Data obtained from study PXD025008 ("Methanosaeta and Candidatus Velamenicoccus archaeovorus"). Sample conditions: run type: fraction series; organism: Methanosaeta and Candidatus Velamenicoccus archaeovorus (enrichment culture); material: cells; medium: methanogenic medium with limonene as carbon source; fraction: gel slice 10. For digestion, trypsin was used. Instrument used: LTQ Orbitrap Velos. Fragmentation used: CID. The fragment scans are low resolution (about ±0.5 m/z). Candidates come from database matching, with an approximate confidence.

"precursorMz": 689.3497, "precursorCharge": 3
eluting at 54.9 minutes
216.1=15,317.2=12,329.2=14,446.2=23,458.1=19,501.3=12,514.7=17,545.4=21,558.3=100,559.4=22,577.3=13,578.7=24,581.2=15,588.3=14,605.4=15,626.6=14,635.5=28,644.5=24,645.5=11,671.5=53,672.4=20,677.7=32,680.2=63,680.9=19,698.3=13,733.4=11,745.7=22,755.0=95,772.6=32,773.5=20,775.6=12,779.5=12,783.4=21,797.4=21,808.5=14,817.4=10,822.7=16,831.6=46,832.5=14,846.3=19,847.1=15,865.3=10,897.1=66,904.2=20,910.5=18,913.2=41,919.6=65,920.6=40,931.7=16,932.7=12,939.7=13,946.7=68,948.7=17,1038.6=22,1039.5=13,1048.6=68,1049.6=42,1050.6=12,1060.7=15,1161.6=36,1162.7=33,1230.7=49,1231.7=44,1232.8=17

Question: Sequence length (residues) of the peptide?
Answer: 20 residues long.

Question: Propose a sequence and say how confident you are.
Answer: {"GLAYGDGYLQGDGQLGQVVR": "99%"}

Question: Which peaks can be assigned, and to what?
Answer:
m/z 501.3: y4
m/z 514.7: y10^2
m/z 558.3: y5
m/z 577.3: b6
m/z 635.5: y12^2
m/z 671.5: y6
m/z 672.4: y6+i
m/z 698.3: b14^2
m/z 745.7: y14^2
m/z 755.0: b15^2
m/z 779.5: b8-H2O
m/z 783.4: b16^2
m/z 797.4: b8
m/z 831.6: y16^2
m/z 897.1: b18^2
m/z 910.5: b9
m/z 913.2: y17^2
m/z 939.7: y18-H2O^2
m/z 946.7: b19^2
m/z 948.7: y18^2
m/z 1038.6: b10
m/z 1039.5: b10+i

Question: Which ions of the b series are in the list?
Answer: b6, b8, b9, b10, b14, b15, b16, b18 and b19.

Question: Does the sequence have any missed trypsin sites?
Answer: There are none.

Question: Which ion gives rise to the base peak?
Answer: The annotation at m/z 558.3 is y5, which stands for the last 5 residues (GQVVR), charge 1+.

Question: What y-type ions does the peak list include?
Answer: y4, y5, y6, y10, y12, y14, y16, y17 and y18.